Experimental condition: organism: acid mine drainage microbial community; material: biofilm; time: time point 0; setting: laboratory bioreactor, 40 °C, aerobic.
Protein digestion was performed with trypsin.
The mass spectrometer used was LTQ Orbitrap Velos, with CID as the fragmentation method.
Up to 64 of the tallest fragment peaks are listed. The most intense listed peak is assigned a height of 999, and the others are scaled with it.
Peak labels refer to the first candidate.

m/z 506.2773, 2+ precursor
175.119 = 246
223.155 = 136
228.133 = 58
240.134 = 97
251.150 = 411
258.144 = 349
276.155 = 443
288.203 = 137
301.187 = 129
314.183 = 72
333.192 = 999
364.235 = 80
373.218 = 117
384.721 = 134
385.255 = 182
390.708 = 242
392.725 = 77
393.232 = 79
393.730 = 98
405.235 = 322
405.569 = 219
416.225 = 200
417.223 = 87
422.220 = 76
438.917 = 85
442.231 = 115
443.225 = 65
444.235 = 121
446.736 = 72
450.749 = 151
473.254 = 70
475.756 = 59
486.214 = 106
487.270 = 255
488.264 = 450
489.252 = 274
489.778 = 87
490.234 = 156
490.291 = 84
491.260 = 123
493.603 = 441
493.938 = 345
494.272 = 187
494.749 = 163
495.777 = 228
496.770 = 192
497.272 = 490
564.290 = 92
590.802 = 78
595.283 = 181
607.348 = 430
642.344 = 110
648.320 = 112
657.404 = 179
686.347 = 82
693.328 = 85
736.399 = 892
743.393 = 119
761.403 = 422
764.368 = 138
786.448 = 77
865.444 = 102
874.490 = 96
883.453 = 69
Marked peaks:
276.155 → y2 +EK
648.320 → y5 +KEN(deam)
761.403 → y6 +I
874.490 → y7 +L
251.150 → b2 +HL
364.235 → b3 +I
736.399 → b6 +KEN(deam)
865.444 → b7 +E
258.144 → y2-H2O
743.393 → y6-H2O
223.155 → a2
497.272 → prec-H2O 2+
Rank 1: HLIKEN(deam)EK
Assignment confidence: confident
Modifications: deamidation on N6
Monoisotopic mass: 1010.5397 Da
Precursor mass error: +0.4 ppm
Explained intensity: 29%
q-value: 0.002
Order not fixed by the main ion series: K4-N6